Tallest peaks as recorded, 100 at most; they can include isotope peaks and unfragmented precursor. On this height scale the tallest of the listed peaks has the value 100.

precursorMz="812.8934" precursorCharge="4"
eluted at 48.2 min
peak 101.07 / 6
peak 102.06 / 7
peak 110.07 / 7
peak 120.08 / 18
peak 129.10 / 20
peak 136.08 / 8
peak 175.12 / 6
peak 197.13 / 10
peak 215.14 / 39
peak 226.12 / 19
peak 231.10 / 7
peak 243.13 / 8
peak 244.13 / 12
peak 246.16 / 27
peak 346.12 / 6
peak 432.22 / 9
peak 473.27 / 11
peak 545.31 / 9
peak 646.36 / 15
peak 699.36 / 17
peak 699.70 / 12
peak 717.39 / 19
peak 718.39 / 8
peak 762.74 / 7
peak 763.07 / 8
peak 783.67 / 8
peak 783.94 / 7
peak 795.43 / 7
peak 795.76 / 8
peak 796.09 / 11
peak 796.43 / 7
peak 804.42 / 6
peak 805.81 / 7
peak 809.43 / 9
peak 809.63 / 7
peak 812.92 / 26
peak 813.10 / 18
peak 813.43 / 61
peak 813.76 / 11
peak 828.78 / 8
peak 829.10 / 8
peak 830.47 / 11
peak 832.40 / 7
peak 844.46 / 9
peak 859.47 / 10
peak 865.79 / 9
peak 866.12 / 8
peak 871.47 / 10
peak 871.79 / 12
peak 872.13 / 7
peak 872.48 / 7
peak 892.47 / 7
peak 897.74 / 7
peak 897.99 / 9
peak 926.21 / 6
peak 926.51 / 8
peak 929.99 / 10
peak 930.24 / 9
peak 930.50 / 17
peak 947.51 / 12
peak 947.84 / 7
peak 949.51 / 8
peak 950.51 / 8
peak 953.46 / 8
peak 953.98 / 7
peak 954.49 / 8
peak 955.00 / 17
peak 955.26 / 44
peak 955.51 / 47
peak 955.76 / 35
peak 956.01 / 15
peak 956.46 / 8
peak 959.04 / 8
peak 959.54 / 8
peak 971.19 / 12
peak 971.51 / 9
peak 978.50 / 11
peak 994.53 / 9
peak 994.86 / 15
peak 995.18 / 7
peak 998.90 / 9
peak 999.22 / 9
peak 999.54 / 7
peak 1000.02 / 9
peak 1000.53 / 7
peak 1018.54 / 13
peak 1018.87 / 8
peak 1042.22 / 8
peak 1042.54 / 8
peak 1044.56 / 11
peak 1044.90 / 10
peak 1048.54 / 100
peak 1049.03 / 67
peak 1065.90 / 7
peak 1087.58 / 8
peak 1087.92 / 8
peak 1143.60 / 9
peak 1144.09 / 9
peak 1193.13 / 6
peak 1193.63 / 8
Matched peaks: y5 473.27 | y9 859.47 | y10 930.50 | y17^2+ 892.47 | y1-H2O 129.10 | immonium Q 101.07 | immonium E 102.06 | immonium F 120.08 | immonium Y 136.08
Shortlist:
  ATGEVMGIADNFGMAYYKAQEAAGCILPTAGK (prob. 0.60)
Observed mass: 3247.544 Da

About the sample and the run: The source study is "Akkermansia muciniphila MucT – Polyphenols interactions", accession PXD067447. This one is from Akkermansia muciniphila ATCC BAA-835. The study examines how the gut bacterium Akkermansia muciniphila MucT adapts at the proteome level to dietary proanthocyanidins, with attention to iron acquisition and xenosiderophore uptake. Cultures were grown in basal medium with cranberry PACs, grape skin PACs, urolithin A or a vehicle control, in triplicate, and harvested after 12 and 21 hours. Digest: trypsin. Spectra from Orbitrap Exploris 480, fragmentation method HCD.